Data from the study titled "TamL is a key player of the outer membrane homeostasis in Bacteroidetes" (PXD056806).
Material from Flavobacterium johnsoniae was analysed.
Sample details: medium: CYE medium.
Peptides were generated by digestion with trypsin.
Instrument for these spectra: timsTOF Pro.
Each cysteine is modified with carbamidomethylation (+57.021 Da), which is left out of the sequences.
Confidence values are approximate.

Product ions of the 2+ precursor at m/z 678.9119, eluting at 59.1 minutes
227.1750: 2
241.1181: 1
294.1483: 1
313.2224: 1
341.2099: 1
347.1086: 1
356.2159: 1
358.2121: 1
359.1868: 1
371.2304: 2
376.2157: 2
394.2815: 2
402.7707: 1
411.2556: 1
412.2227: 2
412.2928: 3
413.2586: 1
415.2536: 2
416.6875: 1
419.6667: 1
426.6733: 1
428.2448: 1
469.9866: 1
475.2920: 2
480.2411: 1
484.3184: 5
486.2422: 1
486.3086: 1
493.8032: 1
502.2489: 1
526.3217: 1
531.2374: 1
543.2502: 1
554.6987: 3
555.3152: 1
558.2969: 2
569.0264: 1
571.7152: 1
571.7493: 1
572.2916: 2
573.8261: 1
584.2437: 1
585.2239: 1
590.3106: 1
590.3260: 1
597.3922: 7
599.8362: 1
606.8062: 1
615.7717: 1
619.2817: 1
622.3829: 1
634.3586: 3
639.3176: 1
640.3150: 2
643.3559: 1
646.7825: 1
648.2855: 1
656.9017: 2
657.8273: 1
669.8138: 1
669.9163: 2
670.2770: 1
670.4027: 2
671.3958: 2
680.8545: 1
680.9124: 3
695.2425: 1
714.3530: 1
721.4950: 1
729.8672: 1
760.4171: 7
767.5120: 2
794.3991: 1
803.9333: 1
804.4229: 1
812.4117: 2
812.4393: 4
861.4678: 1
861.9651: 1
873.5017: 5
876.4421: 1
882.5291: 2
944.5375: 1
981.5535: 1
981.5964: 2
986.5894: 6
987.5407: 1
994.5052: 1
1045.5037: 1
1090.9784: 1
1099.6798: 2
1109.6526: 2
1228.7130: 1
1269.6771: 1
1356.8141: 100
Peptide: KEILLGIDVQTK
P(correct): 99%
Modified residues: none; Calculated mass: 1355.8024 Da; Precursor error: +5.0 ppm; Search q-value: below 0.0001; Order not fixed by the main ion series: G6-I7, T11-K12
Peak labels: 376.2157 (y3), 475.2920 (y4), 590.3106 (y5), 760.4171 (y7), 873.5017 (y8), 986.5894 (y9), 493.8032 (y9(2+)), 1099.6798 (y10), 1228.7130 (y11), 371.2304 (b3), 484.3184 (b4), 597.3922 (b5), 767.5120 (b7), 882.5291 (b8), 981.5964 (b9), 1109.6526 (b10), 358.2121 (y3-H2O), 359.1868 (y3-NH3), 428.2448 (y8-H2O(2+)), 241.1181 (b2-NH3), 669.9163 (prec-H2O(2+)), 670.4027 (prec-NH3(2+)), 1356.8141 (prec), 356.2159 (int(EIL))